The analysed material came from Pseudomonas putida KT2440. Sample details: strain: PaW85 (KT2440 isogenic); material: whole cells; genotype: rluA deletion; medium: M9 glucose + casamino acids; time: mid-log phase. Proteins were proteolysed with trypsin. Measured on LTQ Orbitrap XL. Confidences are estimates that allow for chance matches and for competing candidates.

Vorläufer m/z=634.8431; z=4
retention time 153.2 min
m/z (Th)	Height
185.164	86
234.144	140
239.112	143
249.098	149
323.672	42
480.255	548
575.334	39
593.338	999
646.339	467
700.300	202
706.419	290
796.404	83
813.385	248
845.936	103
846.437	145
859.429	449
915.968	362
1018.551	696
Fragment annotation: 234.144: y2 +SK, 646.339: y6, 323.672: y6(2+), 1018.551: y9 +PFK, 859.429: y15(2+), 915.968: y16(2+) +L, 239.112: b2 +HT, 480.255: b4 +LQ, 593.338: b5 +L, 706.419: b6 +I
Possible sequences:
1. HTLQLILGDQYHVPFKPSVESK | 90%
Modified residues: none
Calculated monoisotopic mass: 2535.3486 Da
Error: -2.1 ppm
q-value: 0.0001
Protein match: DUF4399 domain-containing protein (PP_5156, Q88CM4)
Position in protein: 130-151